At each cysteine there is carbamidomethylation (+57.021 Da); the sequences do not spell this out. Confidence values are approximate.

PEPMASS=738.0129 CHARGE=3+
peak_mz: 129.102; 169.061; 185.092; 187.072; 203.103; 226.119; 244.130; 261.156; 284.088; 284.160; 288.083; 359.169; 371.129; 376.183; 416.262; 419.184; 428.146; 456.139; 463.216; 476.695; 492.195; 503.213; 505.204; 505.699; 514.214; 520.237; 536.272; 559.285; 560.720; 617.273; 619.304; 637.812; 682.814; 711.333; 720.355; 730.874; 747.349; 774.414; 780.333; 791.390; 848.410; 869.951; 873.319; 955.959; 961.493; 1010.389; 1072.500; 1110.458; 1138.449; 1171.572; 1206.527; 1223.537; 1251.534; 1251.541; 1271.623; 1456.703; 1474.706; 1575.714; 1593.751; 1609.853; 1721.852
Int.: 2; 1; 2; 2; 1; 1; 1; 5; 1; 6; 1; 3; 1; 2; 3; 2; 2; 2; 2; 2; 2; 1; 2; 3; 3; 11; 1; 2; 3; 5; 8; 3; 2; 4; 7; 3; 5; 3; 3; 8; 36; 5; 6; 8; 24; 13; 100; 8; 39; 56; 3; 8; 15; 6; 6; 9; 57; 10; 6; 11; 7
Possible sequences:
#1 (fo)-SADGDEGGRHQLIGATVGSDNK (high, 90%)
Modifications: formylation on the N-terminus; Formula: C88H142N30O37; Intensity explained: 45%; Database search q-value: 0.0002; Protein: Oxygen-evolving enhancer protein 2, chloroplastic (PSBP, P11471); Location: 193-214; Species: Chlamydomonas reinhardtii; Neutral mass: 2211.017 Da; Residues whose order the peaks leave open: S1-A2, G4-D5, G7-H10, N21-K22
Ions assigned:
  129.102 y1-H2O
  169.061 b2-H2O
  187.072 b2
  244.130 y2-NH3
  261.156 y2
  284.088 b3-H2O
  288.083 DGD internal
  376.183 y3
  456.139 b5-H2O
  463.216 y4
  503.213 y5-NH3
  505.699 b10++
  520.237 y5
  560.720 b11-H2O++
  617.273 b12-H2O++
  619.304 y6
  682.814 b13++
  720.355 y7
  791.390 y8
  848.410 y9
  869.951 y17++
  955.959 y19++
  961.493 y10
  1010.389 b10
  1110.458 a11
  1138.449 b11
  1223.537 a12
  1251.534 b12
  1575.714 b16-H2O
  1609.853 y16
  1721.852 y17-NH3

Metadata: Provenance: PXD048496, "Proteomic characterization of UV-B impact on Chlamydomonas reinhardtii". Sample species: Chlamydomonas reinhardtii. Sample details: material: cells, membrane-enriched pellet; treatment: UV-B; time: 16 h; medium: High Salt Medium. Protease for the digest: trypsin. Which instrument? Q Exactive HF.